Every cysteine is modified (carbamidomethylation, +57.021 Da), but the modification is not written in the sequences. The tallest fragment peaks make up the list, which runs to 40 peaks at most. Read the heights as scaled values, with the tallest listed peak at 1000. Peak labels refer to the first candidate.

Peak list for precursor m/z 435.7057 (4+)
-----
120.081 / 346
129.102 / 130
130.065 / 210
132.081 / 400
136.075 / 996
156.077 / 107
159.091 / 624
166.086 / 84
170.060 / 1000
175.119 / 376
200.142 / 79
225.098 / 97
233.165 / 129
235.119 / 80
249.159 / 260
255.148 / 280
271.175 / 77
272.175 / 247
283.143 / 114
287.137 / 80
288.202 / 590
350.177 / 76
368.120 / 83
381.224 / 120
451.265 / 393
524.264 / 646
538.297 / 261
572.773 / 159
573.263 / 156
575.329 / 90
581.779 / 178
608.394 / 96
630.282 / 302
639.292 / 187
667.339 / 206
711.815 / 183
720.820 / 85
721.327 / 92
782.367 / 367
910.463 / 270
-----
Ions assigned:
136.08	immonium Y
159.09	immonium W
175.12	y1
271.18	y2-NH3
272.18	a2
288.20	y2
368.12	internal DN[Deamidated]H
451.27	y3
524.26	y8++
538.30	y4
572.77	y9-H2O++
573.26	y9-NH3++
581.78	y9++
630.28	y10-H2O++
639.29	y10++
667.34	y5
711.82	y11-H2O++
720.82	y11++
721.33	y11++ 13C
782.37	y6
910.46	y7
Potential peptides:
#1 WLYDN[Deamidated]HKDESYLR [99%]
Formula: C79H110N20O25
Matched intensity: 63%
Bond coverage: 11 of 12
Source protein: H/ACA ribonucleoprotein complex subunit DKC1 (DKC1, O60832)
Neutral mass: 1738.794 Da

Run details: Taxon: Homo sapiens. Conditions of this sample: strain: K562; treatment: none (nuclear proteome); extract: nuclear extract, FASP digest; method: label-free, SAX fractionation; fraction: SAX pH 3. Acquired with HCD fragmentation.